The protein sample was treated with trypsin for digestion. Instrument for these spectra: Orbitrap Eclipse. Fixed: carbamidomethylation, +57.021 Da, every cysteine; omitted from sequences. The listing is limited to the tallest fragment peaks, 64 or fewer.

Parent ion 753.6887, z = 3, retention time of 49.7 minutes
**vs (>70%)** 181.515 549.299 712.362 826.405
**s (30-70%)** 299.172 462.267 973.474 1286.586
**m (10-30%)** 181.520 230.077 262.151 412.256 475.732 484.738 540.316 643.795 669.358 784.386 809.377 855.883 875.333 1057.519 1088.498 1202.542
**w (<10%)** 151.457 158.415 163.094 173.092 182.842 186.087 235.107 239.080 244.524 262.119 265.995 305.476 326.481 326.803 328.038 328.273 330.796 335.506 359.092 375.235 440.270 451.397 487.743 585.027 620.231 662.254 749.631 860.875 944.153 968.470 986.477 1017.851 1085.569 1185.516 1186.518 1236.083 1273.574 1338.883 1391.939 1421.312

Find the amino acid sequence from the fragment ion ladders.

The precursor sits at m/z 753.6887 with charge 3+, so the neutral mass is 2258.044 Da.

The y series is read from the C-terminus and starts from water plus a proton (19.018):
y2 262.151: +243.133 = a gap (could be D + K, or R + S, in either order)
y3 375.235: +113.084 = L/I
y4 462.267: +87.032 = S
y5 549.299: +87.032 = S
y6 712.362: +163.063 = Y
y7 826.405: +114.043 = N
y8 973.474: +147.069 = F
y9 1088.498: +115.024 = D
y10 1202.542: +114.044 = N
y11 1273.574: +71.032 = A
From the end of the y ladder to the whole peptide (MH+): 985.48 = residues not identified by this step

Reading the b ions from the N-terminus, with a proton (1.007) as the start:
b? 299.172: +298.165 = residues not identified by this step
b? 412.256: +113.084 = L/I
b? 540.316: +128.060 = Q
b? 669.358: +129.042 = E
b? 784.386: +115.028 = D
b? 986.477: +202.091 = a gap (could be A + M, or T + T, in either order)
b? 1057.519: +71.042 = A
b? 1286.586: +229.067 = a gap (could be D + N, in either order)

What the steps support is [298.165 Da]LQED[202.091 Da]ANDFNYSSL[243.133 Da]; they leave the rest open. I and L are not distinguished.

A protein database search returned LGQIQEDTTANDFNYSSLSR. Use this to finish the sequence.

298.165: LGQ, 298.164 by calculation
202.091: TT, 202.095 by calculation
243.133: SR, 243.133 by calculation
Whole peptide: calculated 2258.045 Da, measured 2258.044.

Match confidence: 99%
Explained peaks:
- 173.092: int(TA)
- 186.087: int(GQ)
- 230.077: int(ND)
- 262.119: int(FN)
- 262.151: y2
- 299.172: b3
- 375.235: y3
- 412.256: b4
- 462.267: y4
- 540.316: b5
- 549.299: y5
- 669.358: b6
- 712.362: y6
- 784.386: b7
- 809.377: y7-NH3
- 826.405: y7
- 968.470: b9-H2O
- 973.474: y8
- 986.477: b9
- 1057.519: b10
- 1088.498: y9
- 1185.516: y10-NH3
- 1186.518: y10-NH3 iso1
- 1202.542: y10
- 1273.574: y11
- 1286.586: b12